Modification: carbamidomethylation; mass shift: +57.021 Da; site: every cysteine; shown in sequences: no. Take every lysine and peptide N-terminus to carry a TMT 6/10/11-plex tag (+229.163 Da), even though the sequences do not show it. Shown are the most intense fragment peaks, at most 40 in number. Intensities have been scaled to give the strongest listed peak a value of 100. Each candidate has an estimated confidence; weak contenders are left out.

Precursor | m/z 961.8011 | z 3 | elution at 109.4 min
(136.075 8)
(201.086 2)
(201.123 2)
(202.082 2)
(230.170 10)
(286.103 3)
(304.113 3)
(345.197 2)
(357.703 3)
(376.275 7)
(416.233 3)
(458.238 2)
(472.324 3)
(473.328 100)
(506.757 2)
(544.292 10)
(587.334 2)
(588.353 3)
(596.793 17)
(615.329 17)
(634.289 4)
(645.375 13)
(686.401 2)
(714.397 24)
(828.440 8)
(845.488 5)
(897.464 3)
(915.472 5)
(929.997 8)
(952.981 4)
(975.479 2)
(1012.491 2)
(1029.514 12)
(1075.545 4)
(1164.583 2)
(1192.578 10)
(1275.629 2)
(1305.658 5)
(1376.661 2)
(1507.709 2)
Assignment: DAQAVNSNYLSDTAEDDSLGDPK [99%]
Mods: only the fixed ones; Elemental formula: C115[13C]8H193N29[15N]2O48; Calculated monoisotopic mass: 2882.3823 Da; Precursor mass error: -0.3 ppm; Matched intensity: 86%; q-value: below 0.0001; Species: Felis catus; Measured neutral mass: 2882.381 Da
Assignments: 376.28: y1; 473.33: y2; 588.35: y3; 645.38: y4; 845.49: y6; 1075.55: y8; 1275.63: y10; 1376.66: y11; 345.20: b1; 416.23: b2; 544.29: b3; 615.33: b4; 714.40: b5; 828.44: b6; 915.47: b7; 1029.51: b8; 1192.58: b9; 1305.66: b10; 1507.71: b12; 897.46: b7-H2O; 1012.49: b8-NH3; 587.33: a4; 686.40: a5; 1164.58: a9; 201.09: int(AE); 201.12: int(LS); 202.08: int(NS); 286.10: int(SDT-H2O); 304.11: int(SDT); 136.08: Y immonium; 230.17: intact tag

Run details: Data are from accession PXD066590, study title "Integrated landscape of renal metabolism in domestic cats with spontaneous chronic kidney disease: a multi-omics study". In terms of species, the sample is from Felis catus. Sample conditions: material: kidney cortex. Digestion enzyme: trypsin. Mass spectrometer: Orbitrap Fusion Lumos.